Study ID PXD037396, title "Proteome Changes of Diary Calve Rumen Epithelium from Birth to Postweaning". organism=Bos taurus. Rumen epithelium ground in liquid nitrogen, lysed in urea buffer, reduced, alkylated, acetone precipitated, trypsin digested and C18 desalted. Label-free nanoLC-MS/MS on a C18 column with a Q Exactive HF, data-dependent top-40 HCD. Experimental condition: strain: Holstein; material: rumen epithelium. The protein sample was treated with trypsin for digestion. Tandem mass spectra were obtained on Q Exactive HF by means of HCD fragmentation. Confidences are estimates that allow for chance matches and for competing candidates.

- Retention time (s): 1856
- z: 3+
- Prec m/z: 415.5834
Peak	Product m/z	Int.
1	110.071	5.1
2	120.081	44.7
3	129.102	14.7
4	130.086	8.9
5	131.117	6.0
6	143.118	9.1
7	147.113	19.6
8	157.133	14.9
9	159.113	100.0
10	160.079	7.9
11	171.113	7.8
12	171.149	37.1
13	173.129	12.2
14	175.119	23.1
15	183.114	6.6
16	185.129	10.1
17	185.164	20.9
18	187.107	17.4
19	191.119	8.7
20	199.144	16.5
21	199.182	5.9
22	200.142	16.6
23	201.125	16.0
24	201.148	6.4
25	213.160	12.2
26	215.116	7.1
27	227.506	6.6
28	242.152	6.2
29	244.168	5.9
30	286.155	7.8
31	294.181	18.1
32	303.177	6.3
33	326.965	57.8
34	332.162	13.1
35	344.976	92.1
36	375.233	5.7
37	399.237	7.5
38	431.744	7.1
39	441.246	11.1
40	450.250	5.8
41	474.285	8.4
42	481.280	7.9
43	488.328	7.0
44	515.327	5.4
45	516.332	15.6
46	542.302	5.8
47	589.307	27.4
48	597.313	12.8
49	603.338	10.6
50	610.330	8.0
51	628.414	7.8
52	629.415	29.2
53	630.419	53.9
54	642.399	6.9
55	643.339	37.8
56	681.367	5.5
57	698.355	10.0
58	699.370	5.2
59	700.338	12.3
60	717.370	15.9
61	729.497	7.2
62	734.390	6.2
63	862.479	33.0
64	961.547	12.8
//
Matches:
1. VAIVGYLRPEK [0.90]
Elemental formula: C58H97N15O15
Monoisotopic mass: 1243.7289 Da
Share of listed intensity explained: 14%
Bonds covered: 6 of 10
Precursor neutral mass: 1243.728 Da
Order not fixed by the main ion series: V1-A2, G5-Y6, L7-R8, P9-E10
Peak identities:
| m/z | ion |
|---|---|
| 862.48 | y7 |
| 147.11 | y1 |
| 187.11 | y3(2+) |
| 129.10 | y1-18 |
| 961.55 | y8 |
| 143.12 | a2 |
| 130.09 | y1-17 |
| 481.28 | y8(2+) |
| 171.11 | b2 |
| 431.74 | y7(2+) |
| 642.40 | y5 |